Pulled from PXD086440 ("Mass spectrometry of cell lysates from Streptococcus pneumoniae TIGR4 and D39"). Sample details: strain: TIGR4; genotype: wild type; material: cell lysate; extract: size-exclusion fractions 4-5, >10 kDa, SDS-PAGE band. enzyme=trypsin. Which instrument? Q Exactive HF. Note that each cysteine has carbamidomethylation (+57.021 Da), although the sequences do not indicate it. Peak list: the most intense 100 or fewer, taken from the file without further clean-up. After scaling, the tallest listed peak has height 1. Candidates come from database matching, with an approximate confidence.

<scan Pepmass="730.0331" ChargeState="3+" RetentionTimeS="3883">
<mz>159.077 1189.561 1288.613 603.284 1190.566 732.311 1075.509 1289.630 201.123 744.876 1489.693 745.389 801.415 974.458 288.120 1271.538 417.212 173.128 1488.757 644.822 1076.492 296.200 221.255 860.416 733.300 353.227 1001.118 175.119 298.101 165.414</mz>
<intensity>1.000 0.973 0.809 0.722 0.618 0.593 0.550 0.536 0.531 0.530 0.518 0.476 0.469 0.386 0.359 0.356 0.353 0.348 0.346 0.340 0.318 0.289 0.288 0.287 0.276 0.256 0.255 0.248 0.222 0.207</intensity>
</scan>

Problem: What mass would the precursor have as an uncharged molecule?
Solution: 2187.077 Da; that is (m/z − 1.00728) times 3.

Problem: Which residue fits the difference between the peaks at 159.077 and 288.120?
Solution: They sit 129.043 apart, and that matches glutamate (E) (residue mass 129.043).

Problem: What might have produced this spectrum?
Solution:
1. SAEEGLISIVNTNKEGENQR [almost certain]

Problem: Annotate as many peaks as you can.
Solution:
ion	m/z
b2	159.077
y10	1189.561
y11	1288.613
y5	603.284
y10 isotope	1190.566
y9	1075.509
internal-IS	201.123
y13++	744.876
y14++	801.415
y8	974.458
b3	288.120
internal-IS-CO	173.128
y13	1488.757
y11++	644.822
y7	860.416
y1	175.119

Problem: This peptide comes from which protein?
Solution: Cell wall-associated serine protease PrtA (prtA, A0A0H2ZRA8, Streptococcus pneumoniae), residues 1064 to 1083.

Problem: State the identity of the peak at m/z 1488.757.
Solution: What appears at m/z 1488.757 is y13, namely the last 13 residues (SIVNTNKEGENQR), charge 1+.